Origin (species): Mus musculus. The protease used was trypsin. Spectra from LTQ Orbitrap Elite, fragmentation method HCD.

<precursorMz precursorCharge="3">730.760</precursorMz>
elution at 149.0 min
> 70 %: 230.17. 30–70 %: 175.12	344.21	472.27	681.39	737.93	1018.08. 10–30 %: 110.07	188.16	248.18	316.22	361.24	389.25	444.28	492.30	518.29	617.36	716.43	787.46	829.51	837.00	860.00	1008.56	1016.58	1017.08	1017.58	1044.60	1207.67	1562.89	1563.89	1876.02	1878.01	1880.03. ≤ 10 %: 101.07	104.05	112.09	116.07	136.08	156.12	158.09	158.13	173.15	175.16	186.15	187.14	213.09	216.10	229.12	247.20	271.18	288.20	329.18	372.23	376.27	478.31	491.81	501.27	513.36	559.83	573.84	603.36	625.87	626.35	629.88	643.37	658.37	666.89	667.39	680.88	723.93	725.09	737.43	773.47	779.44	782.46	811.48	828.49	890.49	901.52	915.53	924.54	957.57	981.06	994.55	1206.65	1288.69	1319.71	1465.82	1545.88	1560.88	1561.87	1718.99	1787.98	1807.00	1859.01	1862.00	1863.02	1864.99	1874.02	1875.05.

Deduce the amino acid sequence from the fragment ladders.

Given a precursor m/z of 730.760 and a charge of 3+, the neutral mass equals 2189.258 Da.

y fragments, read from the C-terminus, starting with one water and one proton (19.018):
y1 175.12: +156.10 = R
y2 288.20: +113.08 = L/I
y3 389.25: +101.05 = T
y4 518.29: +129.04 = E
y5 617.36: +99.07 = V
y6 716.43: +99.07 = V
y7 829.51: +113.08 = L/I
y8 957.57: +128.06 = Q
y9 1044.60: +87.03 = S
y10 1207.67: +163.07 = Y
y? 1718.99: +511.32 = an unassigned stretch
Delta mass, final y ion to intact peptide (MH+): 471.28 = a mass that would fit E + L/I, or N + Q, after taking off the terminal +229.16

b ladder from the N-terminus, baseline proton = 1.007:
b1 344.21: +343.20 = N with the terminal +229.16
b2 472.27: +128.06 = Q
b4 626.35: +154.08 = a mass that would fit G + P

The complement of y 1207.67 lies 357.25 from b 626.35: K(+229.16)

Putting the steps together: (tmt)-NQ(154.08 Da)K(tmt)YSQLVVETLR. This is not a full sequence. Mass does not tell L from I, so L stands for either.

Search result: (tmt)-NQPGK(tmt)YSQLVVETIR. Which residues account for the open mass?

154.08: PG, 154.074 by calculation
Its calculated mass is 2189.257 Da, and the precursor gives 2189.258.

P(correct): 0.99
Fragment assignments: 175.12 is y(1) +R; 288.20 is y(2) +I; 389.25 is y(3) +T; 518.29 is y(4) +E; 617.36 is y(5) +V; 716.43 is y(6) +V; 829.51 is y(7) +L; 957.57 is y(8) +Q; 1044.60 is y(9) +S; 1207.67 is y(10) +Y; 811.48 is y(12)²⁺ +GK(tmt); 1718.99 is y(13) +P; 860.00 is y(13)²⁺; 344.21 is b(1) +(tmt)-N; 472.27 is b(2) +Q; 626.35 is b(4) +PG; 492.30 is b(5)²⁺ +K(tmt); 573.84 is b(6)²⁺ +Y; 681.39 is b(8)²⁺ +SQ; 737.93 is b(9)²⁺ +L; 787.46 is b(10)²⁺ +V; 837.00 is b(11)²⁺ +V; 901.52 is b(12)²⁺ +E; 158.09 is y(1)-NH3; 271.18 is y(2)-NH3; 372.23 is y(3)-NH3; 501.27 is y(4)-NH3; 915.53 is y(14)-NH3²⁺; 828.49 is b(11)-NH3²⁺; 316.22 is a(1); 444.28 is a(2); 725.09 is precursor-NH3³⁺; 216.10 is int(SQ); 229.12 is int(VE); 329.18 is int(SQL); 890.49 is int(PGK(tmt)YSQ); 101.07 is Q immonium; 112.09 is R-NH3 immonium; 136.08 is Y immonium; 230.17 is tag ion